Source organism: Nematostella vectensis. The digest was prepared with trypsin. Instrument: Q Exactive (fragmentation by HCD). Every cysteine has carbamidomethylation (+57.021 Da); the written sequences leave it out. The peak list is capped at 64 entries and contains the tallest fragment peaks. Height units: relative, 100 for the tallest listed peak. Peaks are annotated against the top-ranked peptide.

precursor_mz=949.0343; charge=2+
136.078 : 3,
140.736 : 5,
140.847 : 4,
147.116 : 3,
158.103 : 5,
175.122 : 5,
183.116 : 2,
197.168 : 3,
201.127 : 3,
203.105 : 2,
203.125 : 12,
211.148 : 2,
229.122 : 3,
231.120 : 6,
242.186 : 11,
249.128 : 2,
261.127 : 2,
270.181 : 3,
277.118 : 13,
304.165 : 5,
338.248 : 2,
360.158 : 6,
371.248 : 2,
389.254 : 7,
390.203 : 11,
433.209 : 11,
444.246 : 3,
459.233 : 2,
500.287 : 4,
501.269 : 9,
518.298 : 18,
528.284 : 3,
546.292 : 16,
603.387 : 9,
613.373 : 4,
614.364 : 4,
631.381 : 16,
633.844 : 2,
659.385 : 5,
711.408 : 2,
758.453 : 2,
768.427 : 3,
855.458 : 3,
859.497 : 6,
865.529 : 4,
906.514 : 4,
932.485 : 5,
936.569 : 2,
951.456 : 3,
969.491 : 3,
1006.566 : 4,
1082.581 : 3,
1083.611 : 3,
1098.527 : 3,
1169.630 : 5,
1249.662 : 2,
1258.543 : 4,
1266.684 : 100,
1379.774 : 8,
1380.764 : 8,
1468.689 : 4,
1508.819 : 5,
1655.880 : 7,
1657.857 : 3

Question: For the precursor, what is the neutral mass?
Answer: 1896.054 Da, the result of (m/z minus 1.00728) times 2.

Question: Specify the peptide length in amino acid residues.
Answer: Length: 16 residues.

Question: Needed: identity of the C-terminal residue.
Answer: Arginine, i.e. R.

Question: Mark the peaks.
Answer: b(2) 242.186, int. FE 277.118, b(3)-H2O 371.248, b(3) 389.254, int. FEI 390.203, b(4)-H2O 500.287, b(4)-NH3 501.269, b(4) 518.298, a(5) 603.387, b(5)-H2O 613.373, b(5) 631.381, y(11)^2 633.844, y(6) 659.385, b(6)-NH3 711.408, y(7) 758.453, y(8) 859.497, y(9) 1006.566, y(10) 1169.630, y(11)-NH3 1249.662, y(11) 1266.684, y(12) 1379.774, y(13) 1508.819, y(14) 1655.880

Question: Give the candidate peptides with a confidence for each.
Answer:
* LKFEIPYFTVSGIQVR (prob. 99%)

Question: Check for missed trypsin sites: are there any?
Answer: After K2; 1 in total.

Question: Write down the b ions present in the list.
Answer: b2, b3, b4 and b5.

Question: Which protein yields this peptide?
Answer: MHD domain-containing protein (NEMVEDRAFT_v1g162648, A7RTW3), residues 378 to 393.